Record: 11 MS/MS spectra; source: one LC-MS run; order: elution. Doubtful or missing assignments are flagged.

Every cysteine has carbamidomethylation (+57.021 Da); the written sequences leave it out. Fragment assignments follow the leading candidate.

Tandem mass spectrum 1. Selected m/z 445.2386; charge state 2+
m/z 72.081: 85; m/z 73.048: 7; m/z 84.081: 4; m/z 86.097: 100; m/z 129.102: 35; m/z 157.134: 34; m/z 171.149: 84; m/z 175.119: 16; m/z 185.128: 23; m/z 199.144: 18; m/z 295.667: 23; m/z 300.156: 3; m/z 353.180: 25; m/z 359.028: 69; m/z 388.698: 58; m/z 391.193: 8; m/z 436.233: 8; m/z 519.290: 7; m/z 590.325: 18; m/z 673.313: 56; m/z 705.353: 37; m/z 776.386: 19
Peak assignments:
m/z 84.081: Imm-K-NH3
m/z 86.097: Imm-L/I
m/z 157.134: a2
m/z 175.119: y1
m/z 185.128: b2
m/z 295.667: y5++
m/z 300.156: b3
m/z 353.180: y6++
m/z 388.698: y7++
m/z 391.193: y3
m/z 436.233: precursor-H2O++
m/z 519.290: y4
m/z 590.325: y5
m/z 705.353: y6
m/z 776.386: y7
Candidate: LADAKSER (confidence 99%)
Mass error: -4.3 ppm | Matched intensity: 52%

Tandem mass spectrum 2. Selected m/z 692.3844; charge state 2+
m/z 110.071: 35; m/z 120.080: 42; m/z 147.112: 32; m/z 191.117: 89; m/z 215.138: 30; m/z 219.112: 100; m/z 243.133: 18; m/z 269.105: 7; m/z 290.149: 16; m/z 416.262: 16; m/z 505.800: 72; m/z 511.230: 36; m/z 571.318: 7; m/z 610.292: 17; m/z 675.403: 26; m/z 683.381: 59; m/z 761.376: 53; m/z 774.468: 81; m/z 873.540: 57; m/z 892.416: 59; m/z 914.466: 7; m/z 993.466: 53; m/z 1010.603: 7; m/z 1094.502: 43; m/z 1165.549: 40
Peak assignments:
m/z 110.071: Imm-H
m/z 147.112: y1
m/z 215.138: a2
m/z 243.133: b2
m/z 269.105: internal-MH
m/z 505.800: y10++
m/z 511.230: b4
m/z 571.318: y11++
m/z 610.292: b5
m/z 675.403: y7
m/z 683.381: precursor-H2O++
m/z 774.468: y8
m/z 873.540: y9
m/z 1010.603: y10
Candidate: EIMHVVSGALTVK (confidence 99%)
Mass error: -3.6 ppm | Matched intensity: 48% | Protein's organism: Pseudomonas putida

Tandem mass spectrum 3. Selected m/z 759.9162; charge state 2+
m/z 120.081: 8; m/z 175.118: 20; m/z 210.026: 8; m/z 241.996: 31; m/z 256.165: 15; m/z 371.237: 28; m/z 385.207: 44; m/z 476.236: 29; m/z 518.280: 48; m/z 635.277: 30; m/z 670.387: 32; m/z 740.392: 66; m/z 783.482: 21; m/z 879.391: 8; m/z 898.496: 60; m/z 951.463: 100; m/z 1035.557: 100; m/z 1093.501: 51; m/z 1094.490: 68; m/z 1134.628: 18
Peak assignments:
m/z 175.118: y1
m/z 256.165: b3
m/z 371.237: y3
m/z 385.207: b4
m/z 518.280: y9++
m/z 670.387: y6
m/z 898.496: y8
m/z 1035.557: y9
m/z 1134.628: y10
Candidate: AAIEVHDIGLEPVR (confidence 99%)
Mass error: -1.5 ppm | Matched intensity: 47% | Protein's organism: Pseudomonas putida

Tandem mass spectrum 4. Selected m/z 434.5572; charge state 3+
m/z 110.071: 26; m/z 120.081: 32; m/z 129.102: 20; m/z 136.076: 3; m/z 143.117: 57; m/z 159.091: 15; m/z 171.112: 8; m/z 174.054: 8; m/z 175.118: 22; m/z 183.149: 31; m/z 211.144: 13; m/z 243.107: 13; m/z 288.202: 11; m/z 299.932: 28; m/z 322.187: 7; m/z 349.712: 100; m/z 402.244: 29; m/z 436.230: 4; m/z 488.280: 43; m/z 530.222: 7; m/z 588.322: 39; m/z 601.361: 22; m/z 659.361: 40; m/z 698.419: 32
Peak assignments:
m/z 159.091: Imm-W
m/z 175.118: y1
m/z 243.107: b2
m/z 288.202: y2
m/z 402.244: y3
m/z 530.222: b5
m/z 588.322: y4
m/z 659.361: y5
Candidate: NQSEAIAWNLR (confidence 99%)
Mass error: -2.0 ppm | Matched intensity: 29% | Protein's organism: Pseudomonas putida

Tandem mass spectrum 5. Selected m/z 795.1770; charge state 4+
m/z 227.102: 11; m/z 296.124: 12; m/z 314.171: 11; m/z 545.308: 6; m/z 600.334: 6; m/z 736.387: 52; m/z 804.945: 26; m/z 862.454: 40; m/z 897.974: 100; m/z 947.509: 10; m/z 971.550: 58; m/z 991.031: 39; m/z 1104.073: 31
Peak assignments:
m/z 227.102: internal-PE
m/z 314.171: b3
m/z 600.334: y6
m/z 736.387: y21+++
m/z 804.945: y15++
m/z 862.454: y16++
m/z 897.974: y17++
m/z 947.509: y18++
m/z 971.550: b9
m/z 991.031: y19++
m/z 1104.073: y21++
Candidate: AIEIKAPTFPESVADGTVATWHKKPGEAVK (confidence 90%)
Mass error: -2.5 ppm | Matched intensity: 96% | Protein's organism: Pseudomonas putida

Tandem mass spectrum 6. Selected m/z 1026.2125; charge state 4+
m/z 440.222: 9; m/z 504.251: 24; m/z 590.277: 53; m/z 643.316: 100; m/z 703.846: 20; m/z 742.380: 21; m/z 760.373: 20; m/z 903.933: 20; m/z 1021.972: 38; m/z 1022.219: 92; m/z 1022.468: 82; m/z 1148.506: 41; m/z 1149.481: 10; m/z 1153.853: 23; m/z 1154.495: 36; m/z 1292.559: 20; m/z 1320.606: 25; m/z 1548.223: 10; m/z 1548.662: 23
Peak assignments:
m/z 440.222: b9++
m/z 504.251: b10++
m/z 590.277: b12++
m/z 643.316: b7
m/z 703.846: b14++
m/z 742.380: b8
m/z 760.373: b15++
m/z 903.933: b18++
m/z 1021.972: precursor-NH3++++
m/z 1022.219: precursor-NH3++++ 13C
m/z 1022.468: b29+++
m/z 1148.506: y20++
m/z 1153.853: y31+++
Candidate: RASAAADVHQGDLNLSAEPREPDLFSDSDDDFAADNNR (confidence 60%)

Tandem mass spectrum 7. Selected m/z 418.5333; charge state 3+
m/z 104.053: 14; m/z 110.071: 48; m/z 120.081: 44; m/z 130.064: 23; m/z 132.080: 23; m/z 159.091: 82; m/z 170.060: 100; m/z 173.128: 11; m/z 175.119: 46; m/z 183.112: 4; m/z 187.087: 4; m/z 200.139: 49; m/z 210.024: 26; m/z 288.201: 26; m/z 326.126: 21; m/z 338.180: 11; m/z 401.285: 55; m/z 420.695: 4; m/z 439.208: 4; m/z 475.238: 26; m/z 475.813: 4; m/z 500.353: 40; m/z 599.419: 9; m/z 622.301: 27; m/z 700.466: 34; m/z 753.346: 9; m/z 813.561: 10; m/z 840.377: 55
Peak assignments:
m/z 104.053: Imm-M
m/z 110.071: Imm-H
m/z 120.081: Imm-F
m/z 159.091: Imm-W
m/z 175.119: y1
m/z 338.180: y2
m/z 420.695: y6++
m/z 475.238: y3
m/z 622.301: y4
m/z 753.346: y5
m/z 840.377: y6
Candidate: WNISMFHYR (confidence 99%)
Mass error: -2.5 ppm | Matched intensity: 45% | Protein's organism: Pseudomonas putida
Another precursor seems to contribute: LGMHITVVILR [z=3] - y2 288.201, y3 401.285, b4 439.208, y4 500.353, y5 599.419, y6 700.466

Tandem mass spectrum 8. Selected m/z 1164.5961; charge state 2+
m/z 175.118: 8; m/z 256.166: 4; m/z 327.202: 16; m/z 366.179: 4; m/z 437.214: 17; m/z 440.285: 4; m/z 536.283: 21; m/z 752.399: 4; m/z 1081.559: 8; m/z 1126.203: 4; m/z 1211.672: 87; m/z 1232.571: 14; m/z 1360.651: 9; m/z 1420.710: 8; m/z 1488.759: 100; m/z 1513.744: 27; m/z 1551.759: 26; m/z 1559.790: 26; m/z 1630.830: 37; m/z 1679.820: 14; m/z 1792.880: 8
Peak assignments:
m/z 175.118: y1
m/z 366.179: b3
m/z 437.214: b4
m/z 536.283: b5
m/z 1081.559: y9
m/z 1551.759: y14
m/z 1679.820: y15
m/z 1792.880: y16
Candidate: AFFAVIQGLNADGHLLAYHDR (confidence 90%)
Mass error: -1.5 ppm | Matched intensity: 24% | Protein's organism: Pseudomonas putida

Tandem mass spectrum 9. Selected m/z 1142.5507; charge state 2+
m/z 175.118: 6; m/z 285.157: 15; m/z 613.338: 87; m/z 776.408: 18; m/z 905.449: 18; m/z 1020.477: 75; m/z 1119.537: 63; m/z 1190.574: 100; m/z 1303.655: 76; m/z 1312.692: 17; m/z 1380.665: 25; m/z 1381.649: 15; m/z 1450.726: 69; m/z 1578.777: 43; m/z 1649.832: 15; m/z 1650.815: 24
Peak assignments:
m/z 175.118: y1
m/z 285.157: b3
m/z 613.338: y5
m/z 776.408: y6
m/z 905.449: y7
m/z 1020.477: y8
m/z 1119.537: y9
m/z 1190.574: y10
m/z 1303.655: y11
m/z 1450.726: y12
m/z 1650.815: y14
Candidate: GNLYDAAEFLAVDEYPNVQR (confidence 50%); GNLYDAAQFLAVDEYPNVQR selected as M+1 (confidence 45%)
Another sequence also explains some of the peaks.

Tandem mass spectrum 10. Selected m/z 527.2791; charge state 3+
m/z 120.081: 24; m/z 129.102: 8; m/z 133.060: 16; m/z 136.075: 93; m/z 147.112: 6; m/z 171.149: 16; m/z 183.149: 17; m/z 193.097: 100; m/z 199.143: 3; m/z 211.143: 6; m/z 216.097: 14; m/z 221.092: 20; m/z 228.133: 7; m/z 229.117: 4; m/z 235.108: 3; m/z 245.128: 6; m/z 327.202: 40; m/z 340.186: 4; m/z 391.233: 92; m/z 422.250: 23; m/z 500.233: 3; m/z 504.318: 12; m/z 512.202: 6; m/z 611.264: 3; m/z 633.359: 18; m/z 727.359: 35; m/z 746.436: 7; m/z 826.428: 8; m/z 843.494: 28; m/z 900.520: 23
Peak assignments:
m/z 120.081: Imm-F
m/z 129.102: y1-H2O
m/z 136.075: Imm-Y
m/z 147.112: y1
m/z 183.149: internal-PI-CO
m/z 193.097: a2
m/z 211.143: internal-PI
m/z 216.097: internal-SQ
m/z 221.092: b2
m/z 245.128: internal-PF
m/z 340.186: internal-PIE
m/z 391.233: y3
m/z 422.250: y7++
m/z 504.318: y4
m/z 633.359: y5
m/z 746.436: y6
m/z 843.494: y7
m/z 900.520: y8
Candidate: GYMSQLGPIEIPFK (confidence 99%)
Mass error: +2.4 ppm | Matched intensity: 78% | Protein's organism: Pseudomonas putida

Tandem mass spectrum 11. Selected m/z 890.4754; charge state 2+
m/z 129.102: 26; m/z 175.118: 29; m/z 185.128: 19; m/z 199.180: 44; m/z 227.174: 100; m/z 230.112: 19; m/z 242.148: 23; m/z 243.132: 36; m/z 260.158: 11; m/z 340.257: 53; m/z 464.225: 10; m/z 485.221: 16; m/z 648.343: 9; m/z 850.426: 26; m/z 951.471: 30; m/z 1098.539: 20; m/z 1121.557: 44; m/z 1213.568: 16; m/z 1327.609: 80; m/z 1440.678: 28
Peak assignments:
m/z 175.118: y1
m/z 185.128: internal-AL
m/z 199.180: a2
m/z 227.174: b2
m/z 242.148: internal-ALG
m/z 340.257: b3
m/z 464.225: y4
m/z 648.343: y6
m/z 850.426: y8
m/z 951.471: y9
m/z 1098.539: y10
m/z 1213.568: y11
m/z 1327.609: y12
m/z 1440.678: y13
Candidate: LLLINDFTAMALGMTR (confidence 99%)
Mass error: -3.4 ppm | Matched intensity: 76% | Protein's organism: Pseudomonas putida

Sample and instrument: The sample derives from Pseudomonas putida KT2440. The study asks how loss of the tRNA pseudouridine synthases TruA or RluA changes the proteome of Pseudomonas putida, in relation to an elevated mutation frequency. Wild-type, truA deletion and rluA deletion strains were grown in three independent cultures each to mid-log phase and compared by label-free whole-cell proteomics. Sample details: strain: PaW85 (KT2440 isogenic); material: whole cells; genotype: rluA deletion; medium: M9 glucose + casamino acids; time: mid-log phase. The digest was prepared with trypsin. MS instrument: LTQ Orbitrap XL.